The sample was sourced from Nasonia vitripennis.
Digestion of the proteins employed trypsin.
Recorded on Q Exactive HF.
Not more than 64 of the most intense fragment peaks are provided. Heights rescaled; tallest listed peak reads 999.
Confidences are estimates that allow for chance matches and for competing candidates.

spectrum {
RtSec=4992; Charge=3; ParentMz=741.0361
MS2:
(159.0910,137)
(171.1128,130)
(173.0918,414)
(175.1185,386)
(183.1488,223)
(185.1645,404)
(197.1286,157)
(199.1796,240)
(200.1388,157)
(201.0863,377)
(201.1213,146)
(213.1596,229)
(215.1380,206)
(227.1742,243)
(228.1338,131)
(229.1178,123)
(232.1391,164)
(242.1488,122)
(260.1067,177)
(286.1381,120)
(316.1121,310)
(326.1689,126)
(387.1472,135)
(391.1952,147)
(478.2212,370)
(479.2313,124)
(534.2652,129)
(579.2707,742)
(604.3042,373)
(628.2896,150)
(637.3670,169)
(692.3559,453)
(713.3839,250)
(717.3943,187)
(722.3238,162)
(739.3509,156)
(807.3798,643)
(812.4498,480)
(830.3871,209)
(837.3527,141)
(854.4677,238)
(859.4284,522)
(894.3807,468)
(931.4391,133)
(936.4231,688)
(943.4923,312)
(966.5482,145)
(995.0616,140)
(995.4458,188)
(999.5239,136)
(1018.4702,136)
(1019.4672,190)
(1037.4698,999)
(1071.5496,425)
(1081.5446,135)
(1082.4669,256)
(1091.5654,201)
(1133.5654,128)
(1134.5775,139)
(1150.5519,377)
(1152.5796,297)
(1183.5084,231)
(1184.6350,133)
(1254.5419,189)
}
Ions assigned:
175.1185	y1
391.1952	y3
478.2212	y4
579.2707	y5
692.3559	y6
807.3798	y7
936.4231	y8
1037.4698	y9
1150.5519	y10
713.3839	b7
812.4498	b8
943.4923	b9
1071.5496	b10
1184.6350	b11
1019.4672	y9-H2O
286.1381	internal ADV
316.1121	internal EAD
Candidates, best first:
1. VKGLEADVMQLTEDLTSSER 99%
Modified residues: none
Calculated mass: 2220.0944 Da
Error: -3.6 ppm
Backbone bonds with an ion: 12 of 19
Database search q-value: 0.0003
Precursor neutral mass: 2220.086 Da
Residues whose order the peaks leave open: V1-D7, S18-E19